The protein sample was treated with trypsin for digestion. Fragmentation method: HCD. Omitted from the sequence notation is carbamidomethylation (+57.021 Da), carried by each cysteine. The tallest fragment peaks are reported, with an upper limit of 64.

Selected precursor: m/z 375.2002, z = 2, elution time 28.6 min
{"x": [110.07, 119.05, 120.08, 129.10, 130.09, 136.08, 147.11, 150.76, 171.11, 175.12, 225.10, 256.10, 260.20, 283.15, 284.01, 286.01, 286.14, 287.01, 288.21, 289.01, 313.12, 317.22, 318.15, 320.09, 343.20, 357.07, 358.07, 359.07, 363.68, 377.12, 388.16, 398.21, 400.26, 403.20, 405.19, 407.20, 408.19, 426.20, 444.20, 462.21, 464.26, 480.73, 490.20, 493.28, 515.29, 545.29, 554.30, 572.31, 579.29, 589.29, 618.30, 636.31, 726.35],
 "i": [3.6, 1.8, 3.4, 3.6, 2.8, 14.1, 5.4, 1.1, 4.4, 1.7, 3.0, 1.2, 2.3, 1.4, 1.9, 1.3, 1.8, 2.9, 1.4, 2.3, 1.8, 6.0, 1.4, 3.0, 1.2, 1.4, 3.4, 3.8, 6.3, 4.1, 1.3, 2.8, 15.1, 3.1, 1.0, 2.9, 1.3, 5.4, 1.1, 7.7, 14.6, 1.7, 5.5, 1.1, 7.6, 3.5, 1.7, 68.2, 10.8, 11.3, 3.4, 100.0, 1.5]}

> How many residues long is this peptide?
7 residues long.

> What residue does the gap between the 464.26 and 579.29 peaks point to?
They sit 115.03 apart, and that matches aspartate (D) (residue mass 115.03).

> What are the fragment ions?
147.11 [y1 +K]; 260.20 [y2 +L]; 317.22 [y3 +G]; 464.26 [y4 +M[Oxidation]]; 579.29 [y5 +D]; 636.31 [y6 +G]; 171.11 [b2 +IG]; 286.14 [b3 +D]; 490.20 [b5 +M[Oxidation]G]; 129.10 [y1-H2O]; 130.09 [y1-NH3]; 400.26 [y4-CH4SO]; 515.29 [y5-CH4SO]; 572.31 [y6-CH4SO]; 618.30 [y6-H2O]; 426.20 [b5-CH4SO]; 462.21 [a5]; 343.20 [precursor-CH4SO++]; 318.15 [M[Oxidation]GL internal]; 320.09 [GDM[Oxidation] internal]; 377.12 [GDM[Oxidation]G internal]

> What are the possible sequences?
IGDM[Oxidation]GLK
Confidence: 0.99
Alternatives: none

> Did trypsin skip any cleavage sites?
The peptide contains none.

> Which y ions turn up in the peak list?
y1, y2, y3, y4, y5 and y6.

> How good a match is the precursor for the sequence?
Computed m/z 375.1967, giving +9.2 ppm error.

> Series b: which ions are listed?
b2, b3 and b5.